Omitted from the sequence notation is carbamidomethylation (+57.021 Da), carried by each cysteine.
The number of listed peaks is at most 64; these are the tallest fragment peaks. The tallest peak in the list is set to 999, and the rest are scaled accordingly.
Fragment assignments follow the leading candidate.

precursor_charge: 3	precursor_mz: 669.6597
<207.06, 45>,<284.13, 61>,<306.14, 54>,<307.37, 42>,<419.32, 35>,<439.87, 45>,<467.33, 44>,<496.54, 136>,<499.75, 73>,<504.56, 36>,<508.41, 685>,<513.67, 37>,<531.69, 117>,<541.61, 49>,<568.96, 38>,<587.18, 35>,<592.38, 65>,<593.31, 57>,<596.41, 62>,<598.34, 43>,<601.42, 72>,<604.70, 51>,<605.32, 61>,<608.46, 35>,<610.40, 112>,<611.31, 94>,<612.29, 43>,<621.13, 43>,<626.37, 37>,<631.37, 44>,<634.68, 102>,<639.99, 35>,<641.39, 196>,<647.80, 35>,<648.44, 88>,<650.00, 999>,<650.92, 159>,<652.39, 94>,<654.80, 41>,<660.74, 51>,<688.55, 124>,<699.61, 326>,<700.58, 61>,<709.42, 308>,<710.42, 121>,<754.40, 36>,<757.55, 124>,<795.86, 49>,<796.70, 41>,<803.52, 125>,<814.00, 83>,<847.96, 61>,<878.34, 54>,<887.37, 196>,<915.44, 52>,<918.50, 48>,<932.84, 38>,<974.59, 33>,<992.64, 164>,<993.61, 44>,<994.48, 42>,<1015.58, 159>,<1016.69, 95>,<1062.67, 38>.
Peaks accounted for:
| m/z | ion |
|---|---|
| 419.32 | y3 |
| 688.55 | y6 |
| 803.52 | y7 |
| 918.50 | y8 |
| 1015.58 | y9 |
| 508.41 | y9^2 |
| 601.42 | y10^2 |
| 650.00 | y11^2 |
| 699.61 | y12^2 |
| 887.37 | y15^2 |
| 610.40 | b5 |
| 709.42 | b6 |
| 992.64 | b8 |
| 974.59 | b8-H2O |
| 710.42 | b6 isotope |
| 993.61 | b8 isotope |
| 1016.69 | y9 isotope |
Candidates, best first:
- AYFIDVPWPDDPTAIMR, 0.99
Monoisotopic mass: 2005.9608 Da
Share of listed intensity explained: 56%
Bond coverage: 9 of 16
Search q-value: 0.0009
From protein: linoleate 8R-lipoxygenase (ACA1_097600, L8GJT1)
Residues: 379-395
Species: Acanthamoeba castellanii
Precursor neutral mass: 2005.957 Da

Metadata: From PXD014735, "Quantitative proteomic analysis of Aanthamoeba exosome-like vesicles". Origin (species): Acanthamoeba castellanii. Sample conditions: strain: ATCC 30010; material: extracellular vesicles from culture supernatant; medium: PYG medium (proteose peptone yeast extract glucose); extract: exosome-like vesicle protein, trypsin digest, desalted. The digest was prepared with trypsin. The instrument in this experiment was LTQ Orbitrap; ions were fragmented by CID. The fragment scans are low resolution (about ±0.5 m/z).